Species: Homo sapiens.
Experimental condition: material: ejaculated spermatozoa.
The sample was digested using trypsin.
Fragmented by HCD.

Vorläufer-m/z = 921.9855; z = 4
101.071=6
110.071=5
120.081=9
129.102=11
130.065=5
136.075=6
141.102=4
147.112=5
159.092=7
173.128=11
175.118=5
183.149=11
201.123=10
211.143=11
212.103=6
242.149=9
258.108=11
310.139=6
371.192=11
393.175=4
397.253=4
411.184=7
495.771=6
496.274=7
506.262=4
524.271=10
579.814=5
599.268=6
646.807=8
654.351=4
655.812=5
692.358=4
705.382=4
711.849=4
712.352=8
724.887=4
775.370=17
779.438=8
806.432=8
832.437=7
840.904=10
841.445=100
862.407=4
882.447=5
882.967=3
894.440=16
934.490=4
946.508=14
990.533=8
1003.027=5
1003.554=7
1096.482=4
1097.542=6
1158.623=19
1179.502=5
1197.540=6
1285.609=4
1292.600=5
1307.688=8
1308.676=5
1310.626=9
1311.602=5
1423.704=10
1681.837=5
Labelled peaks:
- y1 +K, 147.112
- y3 +HL, 397.253
- y7, 779.438
- y9 +PN, 990.533
- y9²⁺, 495.771
- y11 +PA, 1158.623
- y11²⁺, 579.814
- y16²⁺, 841.445
- y18²⁺ +PI, 946.508
- b2 +SL, 201.123
- b10, 1096.482
- b11 +T, 1197.540
- b11²⁺, 599.268
- b12 +L, 1310.626
- b12²⁺, 655.812
- b13 +L, 1423.704
- b13²⁺, 712.352
- b15²⁺ +QE, 840.904
- y1-H2O, 129.102
- y16-H2O²⁺, 832.437
- b12-H2O, 1292.600
- b12-H2O²⁺, 646.807
- a2, 173.128
- int. LP-CO, 183.149
- int. LP, 211.143
- int. PN, 212.103
- int. LQ, 242.149
- int. QE, 258.108
- int. PPD, 310.139
- int. LQE, 371.192
- int. PPDT, 411.184
- int. PPDTL, 524.271
- immonium Q, 101.071
- immonium H, 110.071
- y9²⁺+i, 496.274
Candidate sequences:
1. SLESLN[Deamidated]HQGETLLQELPIPPDTLPAPNPEGVHLK | 0.55
2. SLESLNHQ[Deamidated]GETLLQELPIPPDTLPAPNPEGVHLK | 0.35
Same sequence; the site is what is uncertain.
Protein: Protein SPATA31F1 (SPATA31F1, Q6ZU69); Location: 929-962; Neutral mass: 3683.913 Da